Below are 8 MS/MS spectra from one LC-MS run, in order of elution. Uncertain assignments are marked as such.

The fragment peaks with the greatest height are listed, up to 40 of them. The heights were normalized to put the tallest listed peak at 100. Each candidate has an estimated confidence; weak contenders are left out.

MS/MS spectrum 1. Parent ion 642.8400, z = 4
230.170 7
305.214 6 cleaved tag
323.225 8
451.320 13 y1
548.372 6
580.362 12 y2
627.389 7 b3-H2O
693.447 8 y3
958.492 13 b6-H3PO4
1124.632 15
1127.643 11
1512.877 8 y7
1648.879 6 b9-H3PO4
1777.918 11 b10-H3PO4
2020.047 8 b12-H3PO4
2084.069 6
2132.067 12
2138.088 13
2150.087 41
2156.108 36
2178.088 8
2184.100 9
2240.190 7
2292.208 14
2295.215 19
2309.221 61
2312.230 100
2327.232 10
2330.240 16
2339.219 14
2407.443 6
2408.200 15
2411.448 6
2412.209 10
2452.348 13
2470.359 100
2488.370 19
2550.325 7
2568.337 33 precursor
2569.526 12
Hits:
- (tmtpro)-RPSES(ph)DK(tmtpro)EEELEK(tmtpro) | toss-up, 50%
- (tmtpro)-RPS(ph)ESDK(tmtpro)EEELEK(tmtpro) | toss-up, 40%
- something unlisted | long shot, 10%
The peaks do not settle the modification site.

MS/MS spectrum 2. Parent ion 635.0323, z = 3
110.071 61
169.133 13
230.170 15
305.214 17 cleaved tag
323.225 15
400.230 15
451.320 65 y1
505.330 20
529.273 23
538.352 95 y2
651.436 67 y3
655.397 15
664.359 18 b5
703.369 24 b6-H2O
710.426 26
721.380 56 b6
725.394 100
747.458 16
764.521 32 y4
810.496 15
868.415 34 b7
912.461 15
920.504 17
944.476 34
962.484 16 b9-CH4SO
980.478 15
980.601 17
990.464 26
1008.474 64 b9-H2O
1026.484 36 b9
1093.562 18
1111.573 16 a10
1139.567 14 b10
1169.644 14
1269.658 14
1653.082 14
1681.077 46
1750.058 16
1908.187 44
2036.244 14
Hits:
- (tmtpro)-GGTGSGM(ox)GTLLISK(tmtpro) | near certain, 99%
PTMs: a TMTpro tag on the N-terminus, oxidation on M7 and a TMTpro tag on K14; Formula: C69[13C]14H145N17[15N]4O26S; Mass error: +0.5 ppm; Matched intensity: 46%; Specificity: one end was not made by the enzyme

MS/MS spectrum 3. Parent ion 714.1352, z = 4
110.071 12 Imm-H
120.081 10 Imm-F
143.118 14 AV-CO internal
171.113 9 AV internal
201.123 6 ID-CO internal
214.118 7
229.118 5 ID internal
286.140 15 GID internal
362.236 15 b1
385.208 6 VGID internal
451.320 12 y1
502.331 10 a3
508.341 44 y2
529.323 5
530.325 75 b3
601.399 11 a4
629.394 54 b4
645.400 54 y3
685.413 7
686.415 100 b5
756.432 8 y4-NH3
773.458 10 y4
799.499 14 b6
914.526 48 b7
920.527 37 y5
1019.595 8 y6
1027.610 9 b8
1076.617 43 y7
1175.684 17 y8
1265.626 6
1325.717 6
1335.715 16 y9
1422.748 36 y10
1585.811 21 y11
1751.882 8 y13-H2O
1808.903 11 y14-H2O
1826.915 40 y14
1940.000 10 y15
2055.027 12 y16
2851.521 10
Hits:
- (tmtpro)-GPAVGIDLGT(-h2o)TYSC(cam)VGVFQHGK(tmtpro) | toss-up, 45%
- (tmtpro)-GPAVGIDLGTT(-h2o)YSC(cam)VGVFQHGK(tmtpro) | toss-up, 45%
- something unlisted | long shot, 10%
The peaks do not settle the modification site.

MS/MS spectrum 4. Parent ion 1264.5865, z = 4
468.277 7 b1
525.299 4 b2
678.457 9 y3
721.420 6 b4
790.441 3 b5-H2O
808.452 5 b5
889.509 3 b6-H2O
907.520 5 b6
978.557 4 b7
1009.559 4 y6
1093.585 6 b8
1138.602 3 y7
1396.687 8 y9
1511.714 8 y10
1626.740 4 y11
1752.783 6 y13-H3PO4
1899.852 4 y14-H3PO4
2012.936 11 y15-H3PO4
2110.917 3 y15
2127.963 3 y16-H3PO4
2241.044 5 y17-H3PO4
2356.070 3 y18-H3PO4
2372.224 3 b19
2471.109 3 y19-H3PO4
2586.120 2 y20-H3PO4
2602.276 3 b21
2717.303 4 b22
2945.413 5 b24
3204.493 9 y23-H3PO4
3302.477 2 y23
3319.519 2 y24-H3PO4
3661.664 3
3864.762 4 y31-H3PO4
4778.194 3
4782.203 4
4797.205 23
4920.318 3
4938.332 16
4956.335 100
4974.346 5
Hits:
- (tmtpro)-YGPVSVADTTGSGAADAK(tmtpro)DDDDIDLFGS(ph)DDEEESEDAK(tmtpro)R | very likely, 95%
PTMs: a TMTpro tag on the N-terminus, a TMTpro tag on K18, phosphorylation on S28 and a TMTpro tag on K38; Formula: C190[13C]21H328N47[15N]6O87P; Mass error: +0.7 ppm; Matched intensity: 49%

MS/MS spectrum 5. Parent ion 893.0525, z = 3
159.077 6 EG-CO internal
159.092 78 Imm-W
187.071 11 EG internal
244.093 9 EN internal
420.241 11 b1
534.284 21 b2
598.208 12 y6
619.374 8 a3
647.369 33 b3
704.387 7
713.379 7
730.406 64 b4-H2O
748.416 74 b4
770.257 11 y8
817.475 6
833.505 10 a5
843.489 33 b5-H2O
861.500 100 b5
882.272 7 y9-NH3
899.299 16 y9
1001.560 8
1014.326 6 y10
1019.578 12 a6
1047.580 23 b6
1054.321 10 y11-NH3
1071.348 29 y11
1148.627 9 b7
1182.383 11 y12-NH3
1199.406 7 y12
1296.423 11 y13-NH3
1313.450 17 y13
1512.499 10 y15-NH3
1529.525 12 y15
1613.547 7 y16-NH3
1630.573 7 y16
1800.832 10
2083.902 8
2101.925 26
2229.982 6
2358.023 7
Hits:
- (tmtpro)-DNLTLWTSENQGDEGDAGEGEN with a sodium ion in place of a proton (+21.982 Da) (unlocalised) | very likely, 90%

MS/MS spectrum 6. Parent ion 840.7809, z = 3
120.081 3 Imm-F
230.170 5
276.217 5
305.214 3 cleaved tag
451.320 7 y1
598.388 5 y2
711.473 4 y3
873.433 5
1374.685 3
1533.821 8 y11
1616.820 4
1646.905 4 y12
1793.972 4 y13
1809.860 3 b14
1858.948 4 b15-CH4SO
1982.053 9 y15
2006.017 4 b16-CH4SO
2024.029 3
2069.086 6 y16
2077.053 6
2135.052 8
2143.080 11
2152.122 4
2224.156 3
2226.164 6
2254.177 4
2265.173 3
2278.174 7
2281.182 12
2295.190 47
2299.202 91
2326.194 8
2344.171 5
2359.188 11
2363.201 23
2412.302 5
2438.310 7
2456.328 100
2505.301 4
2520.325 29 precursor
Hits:
- (tmtpro)-M(ox)SSTFIGNSTAIQELFK(tmtpro), carrying a sodium ion in place of a proton (+21.982 Da) at an undetermined site | toss-up, 40%
- something unlisted | toss-up, 60%

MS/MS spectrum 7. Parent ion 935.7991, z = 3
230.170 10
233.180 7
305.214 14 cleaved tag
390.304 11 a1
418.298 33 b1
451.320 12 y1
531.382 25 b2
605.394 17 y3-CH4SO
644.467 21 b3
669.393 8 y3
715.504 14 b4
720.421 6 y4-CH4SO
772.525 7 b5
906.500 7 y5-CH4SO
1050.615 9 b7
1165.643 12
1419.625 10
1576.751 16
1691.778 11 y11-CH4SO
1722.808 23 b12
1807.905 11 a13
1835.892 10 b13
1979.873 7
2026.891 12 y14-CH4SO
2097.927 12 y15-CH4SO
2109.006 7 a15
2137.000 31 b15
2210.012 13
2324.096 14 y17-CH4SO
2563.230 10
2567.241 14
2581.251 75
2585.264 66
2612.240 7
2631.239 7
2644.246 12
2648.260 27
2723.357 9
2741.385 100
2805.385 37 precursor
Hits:
- (tmtpro)-LLLAGYDDFNC(cam)NIWDAM(ox)K(tmtpro) with a sodium ion in place of a proton (+21.982 Da) (unlocalised) | very likely, 90%

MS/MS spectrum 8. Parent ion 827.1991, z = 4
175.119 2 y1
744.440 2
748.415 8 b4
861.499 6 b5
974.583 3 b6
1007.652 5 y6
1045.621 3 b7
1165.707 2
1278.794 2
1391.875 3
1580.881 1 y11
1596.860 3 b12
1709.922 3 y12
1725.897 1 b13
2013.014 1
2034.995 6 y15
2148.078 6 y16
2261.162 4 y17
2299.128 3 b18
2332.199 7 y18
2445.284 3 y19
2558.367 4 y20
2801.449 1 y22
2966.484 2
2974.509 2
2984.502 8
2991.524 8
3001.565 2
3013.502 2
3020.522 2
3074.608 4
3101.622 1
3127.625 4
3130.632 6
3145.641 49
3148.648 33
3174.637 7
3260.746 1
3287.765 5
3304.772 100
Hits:
- (tmtpro)-SLQDIIAILGMDELSEEDK(tmtpro)LTVSR + a sodium ion in place of a proton (+21.982 Da) (site open) | toss-up, 40%
- something unlisted | toss-up, 60%

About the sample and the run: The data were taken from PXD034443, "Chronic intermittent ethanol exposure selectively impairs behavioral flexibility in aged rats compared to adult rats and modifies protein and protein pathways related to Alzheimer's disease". Species of origin: Rattus norvegicus. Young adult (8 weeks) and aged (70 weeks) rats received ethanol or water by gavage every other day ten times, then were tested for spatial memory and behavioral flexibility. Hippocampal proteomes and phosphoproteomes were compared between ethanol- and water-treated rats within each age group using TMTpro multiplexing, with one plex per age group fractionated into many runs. Experimental condition: material: hippocampus; time: aged (70 weeks old at start); tmt mix: ethanol gavage and water gavage rats; fraction: 11. The peptides come from proteins digested with trypsin. Measured on Q Exactive HF.